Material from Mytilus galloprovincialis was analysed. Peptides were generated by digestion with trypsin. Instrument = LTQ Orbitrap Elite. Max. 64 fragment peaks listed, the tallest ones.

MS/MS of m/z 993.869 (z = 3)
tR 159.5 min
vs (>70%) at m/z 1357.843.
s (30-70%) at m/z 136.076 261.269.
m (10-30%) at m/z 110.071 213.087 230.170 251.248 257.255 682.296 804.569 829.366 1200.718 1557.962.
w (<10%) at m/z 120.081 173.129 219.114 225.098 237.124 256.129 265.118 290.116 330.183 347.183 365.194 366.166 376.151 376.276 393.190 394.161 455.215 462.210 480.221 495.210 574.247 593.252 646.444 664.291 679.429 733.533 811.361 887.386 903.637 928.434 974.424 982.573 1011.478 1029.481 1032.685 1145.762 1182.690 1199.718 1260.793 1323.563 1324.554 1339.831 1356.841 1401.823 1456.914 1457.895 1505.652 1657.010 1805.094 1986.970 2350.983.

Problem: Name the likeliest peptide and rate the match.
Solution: {"[Acetyl]-STYTPGTHSMAFVTVPDLEVAK[TMT6plex]K[TMT6plex]": "99%"}

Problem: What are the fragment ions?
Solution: 1357.843 (y8) | 136.076 (imm(Y)) | 1557.962 (y10) | 230.170 (tag ion) | 804.569 (y3) | 213.087 (b2-H2O) | 110.071 (imm(H)) | 495.210 (b4) | 903.637 (y4) | 1145.762 (y6) | 120.081 (imm(F)) | 376.276 (y1) | 733.533 (y2) | 376.151 (b3-H2O) | 366.166 (a3) | 1456.914 (y9) | 1260.793 (y7) | 394.161 (b3) | 1032.685 (y5) | 225.098 (int HS) | 974.424 (b9) | 256.129 (int TPG) | 1323.563 (b12) | 265.118 (int TY) | 290.116 (int SMA) | 219.114 (int AF) | 455.215 (int PDLE) | 679.429 (y8^2) | 480.221 (int PGTHS) | 237.124 (int TY-CO) | 574.247 (b5-H2O) | 887.386 (b8) | 393.190 (int PGTH) | 1339.831 (y8-H2O)

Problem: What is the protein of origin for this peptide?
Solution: Periplasmic divalent cation tolerance protein (MGAL_10B025491, A0A8B6HSX7), residues 31 to 53 (other genes whose proteins hold it: 1).